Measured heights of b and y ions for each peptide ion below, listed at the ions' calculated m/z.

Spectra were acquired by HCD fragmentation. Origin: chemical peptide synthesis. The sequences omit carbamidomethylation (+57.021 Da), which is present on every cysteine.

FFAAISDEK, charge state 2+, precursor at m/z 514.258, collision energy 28
```text
147.113(3) y(1)
276.155(8) y(2)
295.144(39) b(2)
296.153(5) y(5)^2
366.181(14) b(3)
367.190(3) y(7)^2
391.182(3) y(3)
437.218(5) b(4)
440.724(3) y(8)^2
478.214(13) y(4)
550.302(1) b(5)
591.298(15) y(5)
662.336(26) y(6)
733.373(100) y(7)
880.441(14) y(8)
```

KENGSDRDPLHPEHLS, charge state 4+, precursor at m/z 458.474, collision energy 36
```text
106.050(8) y(1)
110.071(100) Imm-H
219.134(7) y(2)
258.145(1) b(2)
291.648(10) y(5)^2
356.193(7) y(3)
360.177(4) y(6)^2
372.188(1) b(3)
394.188(1) b(7)^2
400.876(1) y(10)^3
416.719(1) y(7)^2
417.202(2) b(11)^3
429.209(1) b(4)
451.702(12) b(8)^2
465.246(4) y(8)^2
468.229(1) y(12)^3
485.235(2) y(4)
487.236(4) y(13)^3
492.567(4) b(13)^3
500.228(3) b(9)^2
522.759(1) y(9)^2
525.250(2) y(14)^3
538.254(8) b(14)^3
556.770(12) b(10)^2
568.264(2) y(15)^3
582.288(11) y(5)
625.300(11) b(11)^2
631.268(1) b(6)
673.826(1) b(12)^2
719.347(1) y(6)
730.350(3) y(13)^2
738.347(7) b(13)^2
787.369(1) b(7)
787.371(1) y(14)^2
902.396(1) b(8)
999.449(1) b(9)
1112.533(1) b(10)
```

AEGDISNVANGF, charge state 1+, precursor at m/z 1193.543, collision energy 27
```text
201.087(5) b(2)
223.108(2) y(2)
258.108(3) b(3)
337.151(12) y(3)
373.135(24) b(4)
408.188(6) y(4)
486.219(28) b(5)
507.256(5) y(5)
573.251(12) b(6)
621.299(7) y(6)
687.294(28) b(7)
708.331(13) y(7)
786.363(100) b(8)
857.400(40) b(9)
971.443(17) b(10)
1028.464(19) b(11)
```

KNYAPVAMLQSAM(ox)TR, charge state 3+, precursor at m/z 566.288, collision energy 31
```text
136.074(11) Imm-Y
175.119(15) y(1)
276.167(5) y(2)
287.653(3) b(5)^2
372.706(8) b(7)^2
411.711(2) y(7)^2
423.202(12) y(3)
438.226(2) b(8)^2
477.246(14) b(4)
494.239(28) y(4)
574.298(5) b(5)
581.271(80) y(5)
646.328(4) y(12)^2
673.367(32) b(6)
709.330(86) y(6)
711.349(10) b(13)^2
744.404(100) b(7)
822.414(24) y(7)
875.444(86) b(8)
953.454(11) y(8)
988.528(8) b(9)
```

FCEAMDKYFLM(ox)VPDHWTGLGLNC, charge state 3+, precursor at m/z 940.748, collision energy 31
```text
179.048(100) y(1)
293.091(93) y(2)
308.106(39) b(2)
406.175(8) y(3)
437.149(25) b(3)
463.197(6) y(4)
508.186(23) b(4)
633.302(3) y(6)
754.253(10) b(6)
950.907(9) b(15)^2
1043.947(9) b(16)^2
1091.508(16) y(18)^2
1122.981(9) b(18)^2
1192.480(11) b(9)
1208.034(20) b(20)^2
1321.597(5) b(22)^2
```

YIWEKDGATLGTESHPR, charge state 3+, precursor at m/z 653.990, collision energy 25
```text
175.119(2) y(1)
205.119(1) y(3)^2
248.635(3) y(4)^2
272.172(19) y(2)
277.155(29) b(2)
313.156(1) y(5)^2
363.680(8) y(6)^2
392.191(13) y(7)^2
409.231(6) y(3)
448.733(11) y(8)^2
463.234(5) b(3)
482.232(1) b(8)^2
496.263(15) y(4)
499.257(6) y(9)^2
532.756(5) b(9)^2
534.775(1) y(10)^2
563.286(2) y(11)^2
589.298(3) b(10)^2
592.277(4) b(4)
617.809(3) b(11)^2
620.799(6) y(12)^2
625.305(13) y(5)
668.333(1) b(12)^2
684.847(15) y(13)^2
720.372(1) b(5)
726.353(14) y(6)
732.854(1) b(13)^2
749.368(17) y(14)^2
776.370(1) b(14)^2
783.374(50) y(7)
835.398(2) b(6)
842.408(100) y(15)^2
844.899(6) b(15)^2
892.420(1) b(7)
893.426(1) b(16)^2
896.458(7) y(8)
898.950(4) y(16)^2
963.457(5) b(8)
997.506(2) y(9)
1064.505(11) b(9)
1125.565(2) y(11)
1177.589(2) b(10)
1234.610(1) b(11)
1240.592(1) y(12)
1335.658(1) b(12)
1464.701(1) b(13)
```

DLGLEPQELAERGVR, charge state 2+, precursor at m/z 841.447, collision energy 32
```text
175.119(35) y(1)
229.118(11) b(2)
286.140(38) b(3)
331.209(10) y(3)
399.224(10) b(4)
400.741(3) y(7)^2
487.310(13) y(4)
528.266(6) b(5)
577.817(86) y(10)^2
642.339(9) y(11)^2
687.390(3) y(6)
698.881(6) y(12)^2
727.392(11) y(13)^2
783.934(100) y(14)^2
800.474(7) y(7)
1154.628(20) y(10)
1195.584(9) b(11)
1283.670(9) y(11)
1507.775(6) b(14)
```